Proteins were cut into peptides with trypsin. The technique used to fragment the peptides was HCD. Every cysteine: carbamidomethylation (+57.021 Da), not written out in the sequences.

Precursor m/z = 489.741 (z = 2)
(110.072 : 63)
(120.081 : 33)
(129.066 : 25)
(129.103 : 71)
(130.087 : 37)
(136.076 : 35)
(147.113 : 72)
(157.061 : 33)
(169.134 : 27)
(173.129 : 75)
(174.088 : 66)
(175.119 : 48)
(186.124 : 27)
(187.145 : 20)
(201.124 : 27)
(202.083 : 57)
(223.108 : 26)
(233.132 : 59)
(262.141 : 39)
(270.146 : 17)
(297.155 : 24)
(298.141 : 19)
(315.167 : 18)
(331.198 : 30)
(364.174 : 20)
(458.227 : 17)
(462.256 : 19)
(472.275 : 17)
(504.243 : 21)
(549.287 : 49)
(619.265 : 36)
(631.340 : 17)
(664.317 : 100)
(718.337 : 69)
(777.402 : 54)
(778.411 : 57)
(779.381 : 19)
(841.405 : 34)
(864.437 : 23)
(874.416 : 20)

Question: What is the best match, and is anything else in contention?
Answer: NSLDSSIDK (confidence 0.99)

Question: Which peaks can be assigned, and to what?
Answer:
| m/z | ion |
|---|---|
| 129.10 | y1-H2O+ |
| 130.09 | y1-NH3+ |
| 147.11 | y1+ |
| 174.09 | a2+ |
| 202.08 | b2+ |
| 262.14 | y2+ |
| 297.16 | b3-H2O+ |
| 298.14 | b3-NH3+ |
| 315.17 | b3+ |
| 462.26 | y4+ |
| 549.29 | y5+ |
| 664.32 | y6+ |
| 777.40 | y7+ |
| 864.44 | y8+ |

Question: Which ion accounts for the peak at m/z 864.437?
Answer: That's y8+ at m/z 864.437, in other words the last 8 residues (SLDSSIDK), charge 1+.

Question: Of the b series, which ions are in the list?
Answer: b2 and b3.

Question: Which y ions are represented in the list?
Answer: y1, y2, y4, y5, y6, y7 and y8.